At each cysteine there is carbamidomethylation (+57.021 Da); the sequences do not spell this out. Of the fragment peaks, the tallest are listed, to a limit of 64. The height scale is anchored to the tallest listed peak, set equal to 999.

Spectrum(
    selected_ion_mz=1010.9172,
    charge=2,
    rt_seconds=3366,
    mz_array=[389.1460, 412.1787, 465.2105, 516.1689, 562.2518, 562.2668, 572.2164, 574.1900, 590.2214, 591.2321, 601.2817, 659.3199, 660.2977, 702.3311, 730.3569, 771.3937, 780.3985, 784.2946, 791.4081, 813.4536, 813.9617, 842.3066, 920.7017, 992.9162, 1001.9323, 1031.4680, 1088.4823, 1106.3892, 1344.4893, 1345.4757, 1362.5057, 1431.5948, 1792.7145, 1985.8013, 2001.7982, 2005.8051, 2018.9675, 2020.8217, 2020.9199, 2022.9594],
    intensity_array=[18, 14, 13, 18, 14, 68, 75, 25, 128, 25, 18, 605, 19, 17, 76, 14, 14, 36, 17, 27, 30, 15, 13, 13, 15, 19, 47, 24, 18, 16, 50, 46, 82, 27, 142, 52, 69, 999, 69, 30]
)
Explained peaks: 465.2105 (y4) | 562.2668 (y5 +P) | 659.3199 (y6 +P) | 730.3569 (y7 +A) | 1031.4680 (y9 +DW) | 1088.4823 (y10 +G) | 1431.5948 (y13 +PDM) | 1792.7145 (y16 +CNS) | 389.1460 (b3 +EVC) | 590.2214 (b5 +NS) | 1362.5057 (b12) | 572.2164 (b5-H2O) | 784.2946 (b7-H2O) | 1344.4893 (b12-H2O) | 1345.4757 (b12-NH3) | 2020.8217 (precursor)
Best match: EVCNSPDMGDWAPPSCAK - very high
Mods: only the fixed ones; Molecular formula: C83H125N23O30S3; Bonds covered: 9 of 17; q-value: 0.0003; Neutral mass: 2019.820 Da; Residues the ladder does not order: E1-V2, N4-S5, P6-M8, D10-W11, S15-K18

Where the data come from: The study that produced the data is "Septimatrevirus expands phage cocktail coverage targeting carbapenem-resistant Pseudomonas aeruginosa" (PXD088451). Digestion was done with trypsin. Run on timsTOF HT.